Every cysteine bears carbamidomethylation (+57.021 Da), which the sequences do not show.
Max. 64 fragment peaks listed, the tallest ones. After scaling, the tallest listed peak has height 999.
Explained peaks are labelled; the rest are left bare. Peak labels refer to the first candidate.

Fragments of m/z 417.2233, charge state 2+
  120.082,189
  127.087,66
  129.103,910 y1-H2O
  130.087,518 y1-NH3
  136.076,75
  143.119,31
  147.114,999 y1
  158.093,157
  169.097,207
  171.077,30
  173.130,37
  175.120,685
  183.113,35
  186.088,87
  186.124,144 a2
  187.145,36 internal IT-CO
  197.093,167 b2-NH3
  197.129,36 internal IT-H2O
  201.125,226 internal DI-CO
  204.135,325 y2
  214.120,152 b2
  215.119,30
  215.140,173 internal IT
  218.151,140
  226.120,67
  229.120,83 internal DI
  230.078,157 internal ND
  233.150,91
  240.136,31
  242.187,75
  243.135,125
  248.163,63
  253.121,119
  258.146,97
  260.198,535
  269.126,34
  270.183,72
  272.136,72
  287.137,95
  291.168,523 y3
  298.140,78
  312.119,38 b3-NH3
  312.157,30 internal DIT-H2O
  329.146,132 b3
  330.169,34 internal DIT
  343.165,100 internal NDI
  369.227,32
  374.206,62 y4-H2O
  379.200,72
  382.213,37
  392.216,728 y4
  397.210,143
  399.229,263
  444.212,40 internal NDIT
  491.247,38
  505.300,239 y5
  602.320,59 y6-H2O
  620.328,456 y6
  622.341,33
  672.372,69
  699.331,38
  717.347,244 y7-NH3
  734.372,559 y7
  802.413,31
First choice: VNDITSGK
Posterior probability: 99%
Alternatives: none
Modifications: none; Calculated monoisotopic mass: 832.4290 Da; Precursor error: +3.6 ppm; Matched intensity: 64%; Bonds covered: 7 of 7; Order not shown by the fragments: none

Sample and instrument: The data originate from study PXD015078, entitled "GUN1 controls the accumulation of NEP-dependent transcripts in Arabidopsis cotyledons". The biological source of the sample is Arabidopsis thaliana. Sample conditions: strain: Col-0; genotype: wild type; material: seedlings (cotyledons); treatment: lincomycin; time: 6 days after sowing; extract: soluble protein fraction. Enzyme: trypsin. Measurements were performed with Q Exactive as the instrument.